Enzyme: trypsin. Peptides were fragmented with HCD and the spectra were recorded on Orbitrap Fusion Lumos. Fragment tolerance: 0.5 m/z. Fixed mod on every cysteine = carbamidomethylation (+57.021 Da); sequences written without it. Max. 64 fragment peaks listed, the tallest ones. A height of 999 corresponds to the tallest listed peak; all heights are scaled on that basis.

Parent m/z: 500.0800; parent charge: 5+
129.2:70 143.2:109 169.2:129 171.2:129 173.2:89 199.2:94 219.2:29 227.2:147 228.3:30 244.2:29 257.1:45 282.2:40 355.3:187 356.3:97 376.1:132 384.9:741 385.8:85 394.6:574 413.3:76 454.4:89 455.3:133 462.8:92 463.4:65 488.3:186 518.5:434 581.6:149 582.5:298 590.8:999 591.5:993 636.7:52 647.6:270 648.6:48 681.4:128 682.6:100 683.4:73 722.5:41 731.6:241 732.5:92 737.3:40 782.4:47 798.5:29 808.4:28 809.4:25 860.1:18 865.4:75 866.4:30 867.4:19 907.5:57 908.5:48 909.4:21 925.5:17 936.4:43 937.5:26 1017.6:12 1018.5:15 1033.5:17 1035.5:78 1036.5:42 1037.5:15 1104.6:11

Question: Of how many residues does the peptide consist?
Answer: Number of residues: 23.

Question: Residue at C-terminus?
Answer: R = arginine.

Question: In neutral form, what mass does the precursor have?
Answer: Using (m/z − 1.00728) × 5, the mass is 2495.364 Da.

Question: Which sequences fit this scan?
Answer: VAGKVPEPEQPALPSLDPSRRPR
Probability correct: 99%

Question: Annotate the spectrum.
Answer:
143.2	a2
171.2	b2
384.9	y6++
454.4	b9++
455.3	b5
488.3	y13+++
518.5	b10++
590.8	y10++
647.6	y11++
681.4	b7
722.5	y13-H2O++
731.6	y13++
798.5	b16-H2O++
907.5	b9
1035.5	b10
1036.5	b10 M+1